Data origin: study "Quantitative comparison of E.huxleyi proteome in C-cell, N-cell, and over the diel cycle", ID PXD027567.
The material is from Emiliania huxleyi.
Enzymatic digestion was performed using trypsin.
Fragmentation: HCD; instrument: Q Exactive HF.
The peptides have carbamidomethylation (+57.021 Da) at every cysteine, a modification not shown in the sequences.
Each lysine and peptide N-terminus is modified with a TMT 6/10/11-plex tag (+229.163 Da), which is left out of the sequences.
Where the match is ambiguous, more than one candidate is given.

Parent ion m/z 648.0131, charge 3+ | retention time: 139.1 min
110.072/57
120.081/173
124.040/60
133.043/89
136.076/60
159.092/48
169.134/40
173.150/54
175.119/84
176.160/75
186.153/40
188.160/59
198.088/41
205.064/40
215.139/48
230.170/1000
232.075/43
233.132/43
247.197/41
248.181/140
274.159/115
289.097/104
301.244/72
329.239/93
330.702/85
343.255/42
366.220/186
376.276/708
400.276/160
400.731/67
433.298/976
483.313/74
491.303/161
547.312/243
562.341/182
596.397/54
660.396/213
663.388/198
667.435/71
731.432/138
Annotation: 376.276 y1 +K; 491.303 y2 +D; 562.341 y3 +A; 663.388 y4 +T; 329.239 b1 +V; 400.276 b2 +A; 547.312 b3 +M[+15.9949]; 660.396 b4 +L; 731.432 b5 +A; 483.313 b3-CH4SO; 596.397 b4-CH4SO; 667.435 b5-CH4SO; 301.244 a1; 289.097 int CAG; 133.043 imm. C(cam); 230.170 intact tag
Best hit: VAM[+15.9949]LACAGM[+15.9949]ITADK 99%
Mods: oxidation on M3 and oxidation on M9
Calculated mass: 1941.0139 Da
Error: +1.8 ppm
Cleavages seen: 9 of 13
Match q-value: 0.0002